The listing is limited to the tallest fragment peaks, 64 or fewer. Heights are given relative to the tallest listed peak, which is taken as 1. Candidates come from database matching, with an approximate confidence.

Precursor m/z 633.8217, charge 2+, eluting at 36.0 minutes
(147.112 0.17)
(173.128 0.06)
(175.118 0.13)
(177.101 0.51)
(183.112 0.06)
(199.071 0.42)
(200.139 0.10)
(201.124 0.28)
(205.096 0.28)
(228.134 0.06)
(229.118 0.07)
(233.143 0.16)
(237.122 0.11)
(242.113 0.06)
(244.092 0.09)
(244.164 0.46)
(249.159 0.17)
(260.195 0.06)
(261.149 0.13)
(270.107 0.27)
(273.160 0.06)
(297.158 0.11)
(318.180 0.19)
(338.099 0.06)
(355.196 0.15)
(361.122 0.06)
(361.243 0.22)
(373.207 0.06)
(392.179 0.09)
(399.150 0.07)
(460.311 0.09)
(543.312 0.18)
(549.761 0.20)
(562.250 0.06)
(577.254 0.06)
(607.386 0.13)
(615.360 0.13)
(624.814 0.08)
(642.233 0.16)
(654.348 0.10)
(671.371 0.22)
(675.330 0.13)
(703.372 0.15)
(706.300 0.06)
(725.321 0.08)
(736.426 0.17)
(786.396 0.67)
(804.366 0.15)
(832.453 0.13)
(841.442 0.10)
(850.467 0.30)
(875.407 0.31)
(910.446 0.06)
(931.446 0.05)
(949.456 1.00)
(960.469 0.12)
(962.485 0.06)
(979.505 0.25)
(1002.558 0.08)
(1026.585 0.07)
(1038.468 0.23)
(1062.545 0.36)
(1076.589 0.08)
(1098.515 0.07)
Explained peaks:
mz,ion
147.11,y1 +K
244.16,y2 +P
373.21,y3 +E
543.31,y5 +GL
671.37,y6 +Q
786.40,y7 +D
949.46,y8 +Y
1062.55,y9 +L
205.10,b2 +GF
318.18,b3 +L
355.20,y3-H2O
654.35,y6-NH3
931.45,y8-H2O
177.10,a2
624.81,parent-H2O^2
244.09,internal DQ
392.18,internal LYD
ID: GFLYDQGLEPK [0.99]
Modified residues: none
Elemental formula: C59H87N13O18
Theoretical neutral mass: 1265.6292 Da
Backbone bonds with an ion: 8 of 10

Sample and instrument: Sampled organism(s): Arabidopsis thaliana. Experimental condition: material: cell suspension culture; extract: GSrhino affinity purification, on-bead digest. The digesting enzyme was trypsin. Instrument | Q Exactive.